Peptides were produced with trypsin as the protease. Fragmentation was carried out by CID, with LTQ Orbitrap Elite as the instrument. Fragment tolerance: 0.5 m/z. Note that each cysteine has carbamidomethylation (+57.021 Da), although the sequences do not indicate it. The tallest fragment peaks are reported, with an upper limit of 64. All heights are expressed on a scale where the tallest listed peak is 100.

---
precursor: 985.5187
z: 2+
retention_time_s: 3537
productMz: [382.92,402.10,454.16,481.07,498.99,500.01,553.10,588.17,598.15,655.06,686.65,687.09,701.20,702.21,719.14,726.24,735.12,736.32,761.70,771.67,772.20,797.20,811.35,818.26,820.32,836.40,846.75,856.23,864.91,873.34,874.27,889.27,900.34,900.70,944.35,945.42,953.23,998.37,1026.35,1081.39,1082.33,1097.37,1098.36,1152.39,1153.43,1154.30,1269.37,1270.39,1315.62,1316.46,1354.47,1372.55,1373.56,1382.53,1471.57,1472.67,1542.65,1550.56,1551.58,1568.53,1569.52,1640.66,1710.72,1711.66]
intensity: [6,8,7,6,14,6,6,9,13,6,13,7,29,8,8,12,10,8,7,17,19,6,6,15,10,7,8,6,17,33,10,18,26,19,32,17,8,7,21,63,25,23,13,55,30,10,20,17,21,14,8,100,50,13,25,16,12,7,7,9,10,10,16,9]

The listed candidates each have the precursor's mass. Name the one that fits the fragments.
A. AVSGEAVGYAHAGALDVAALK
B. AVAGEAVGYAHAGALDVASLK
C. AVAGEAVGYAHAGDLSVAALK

C
Counting the matched b and y ions gives 8 for A, 24 for B and 32 for C.

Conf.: very strong
Ion assignments:
402.10 → y4
481.07 → b6-H2O
498.99 → b6
500.01 → b6 isotope
588.17 → y6
598.15 → b7
655.06 → b8
686.65 → y14 2+
701.20 → y7
702.21 → y7 isotope
771.67 → y16 2+
811.35 → b18-H2O 2+
818.26 → b9
820.32 → b18 2+
836.40 → y17 2+
864.91 → y18 2+
873.34 → y9
874.27 → y9 isotope
889.27 → b10
900.34 → y19 2+
944.35 → y10
945.42 → y10 isotope
998.37 → a11
1026.35 → b11
1081.39 → y11
1082.33 → y11 isotope
1097.37 → b12
1098.36 → b12 isotope
1152.39 → y12
1153.43 → y12 isotope
1269.37 → b14
1270.39 → b14 isotope
1315.62 → y13
1316.46 → y13 isotope
1354.47 → a15 or y14-H2O
1372.55 → y14
1373.56 → y14 isotope
1382.53 → b15
1471.57 → y15
1472.67 → y15 isotope
1542.65 → y16
1550.56 → b17-H2O
1551.58 → b17-H2O isotope
1568.53 → b17
1569.52 → b17 isotope
1710.72 → b19